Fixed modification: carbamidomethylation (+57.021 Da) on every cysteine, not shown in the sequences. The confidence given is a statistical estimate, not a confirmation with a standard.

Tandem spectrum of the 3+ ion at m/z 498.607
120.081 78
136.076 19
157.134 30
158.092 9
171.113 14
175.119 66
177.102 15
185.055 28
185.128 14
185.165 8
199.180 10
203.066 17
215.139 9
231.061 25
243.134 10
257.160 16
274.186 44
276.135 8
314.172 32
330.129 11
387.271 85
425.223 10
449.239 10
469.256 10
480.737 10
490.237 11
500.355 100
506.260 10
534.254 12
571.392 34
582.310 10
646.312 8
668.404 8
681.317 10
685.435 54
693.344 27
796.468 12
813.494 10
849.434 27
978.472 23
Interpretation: LGE[Methyl]YGFQNAILVR
Assignment confidence: possible
Other candidates: LGE[Methyl]YGFQNALIVR [possible]
Marked peaks for the first candidate: y4 (500.36) | y3 (387.27) | imm(F) (120.08) | y1 (175.12) | y6 (685.44) | y2 (274.19) | y5 (571.39) | b3 (314.17) | AI-CO internal (157.13) | imm(Y) (136.08) | y2-NH3 (257.16) | AI internal (185.13) | b2 (171.11) | b5 (534.25) | y7-NH3 (796.47) | a5 (506.26) | y7 (813.49) | b6 (681.32) | y10-NH3++ (582.31) | y1-NH3 (158.09) | y6-NH3 (668.40) | FQ internal (276.14)

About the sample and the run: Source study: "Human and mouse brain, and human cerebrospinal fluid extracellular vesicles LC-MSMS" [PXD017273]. Species in the dataset: Homo sapiens and Mus musculus. The proteins were cleaved with trypsin. Setup: Q Exactive HF, HCD.